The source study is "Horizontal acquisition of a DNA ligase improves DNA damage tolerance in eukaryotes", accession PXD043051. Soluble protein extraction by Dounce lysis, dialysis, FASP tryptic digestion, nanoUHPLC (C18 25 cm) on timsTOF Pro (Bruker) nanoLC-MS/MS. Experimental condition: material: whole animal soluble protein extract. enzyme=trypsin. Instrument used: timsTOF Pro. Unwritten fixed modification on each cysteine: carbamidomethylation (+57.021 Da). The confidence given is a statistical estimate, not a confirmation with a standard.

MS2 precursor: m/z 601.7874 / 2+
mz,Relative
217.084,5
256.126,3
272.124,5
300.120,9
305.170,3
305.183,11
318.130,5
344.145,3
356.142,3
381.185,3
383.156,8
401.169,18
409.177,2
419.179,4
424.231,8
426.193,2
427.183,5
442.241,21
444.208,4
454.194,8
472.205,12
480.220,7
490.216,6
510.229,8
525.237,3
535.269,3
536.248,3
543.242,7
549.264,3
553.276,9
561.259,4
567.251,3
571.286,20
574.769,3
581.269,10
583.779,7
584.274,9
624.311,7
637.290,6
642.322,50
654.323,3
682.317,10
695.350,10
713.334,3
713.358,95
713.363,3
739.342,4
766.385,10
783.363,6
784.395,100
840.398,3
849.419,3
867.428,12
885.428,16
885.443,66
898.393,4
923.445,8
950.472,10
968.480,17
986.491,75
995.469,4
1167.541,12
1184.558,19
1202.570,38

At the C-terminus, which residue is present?
K = lysine.

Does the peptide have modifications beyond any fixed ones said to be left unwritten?
Modifications to report: none.

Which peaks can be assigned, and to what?
m/z 305.183: y3 +TGK
m/z 442.241: y4 +H
m/z 571.286: y5 +E
m/z 642.322: y6 +A
m/z 713.358: y7 +A
m/z 784.395: y8 +A
m/z 885.443: y9 +T
m/z 986.491: y10 +T
m/z 217.084: b2 +SE
m/z 318.130: b3 +T
m/z 419.179: b4 +T
m/z 490.216: b5 +A
m/z 561.259: b6 +A
m/z 898.393: b9 +AEH
m/z 424.231: y4-H2O
m/z 553.276: y5-H2O
m/z 624.311: y6-H2O
m/z 695.350: y7-H2O
m/z 766.385: y8-H2O
m/z 867.428: y9-H2O
m/z 968.480: y10-H2O
m/z 549.264: y11-H2O²⁺
m/z 300.120: b3-H2O
m/z 401.169: b4-H2O
m/z 472.205: b5-H2O
m/z 543.242: b6-H2O
m/z 1202.570: precursor
m/z 272.124: internal AAE

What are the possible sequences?
SETTAAAEHTGK
Estimated probability: 0.99
Also possible: -

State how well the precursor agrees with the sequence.
Calculation gives m/z 601.7860, hence an error of +2.3 ppm.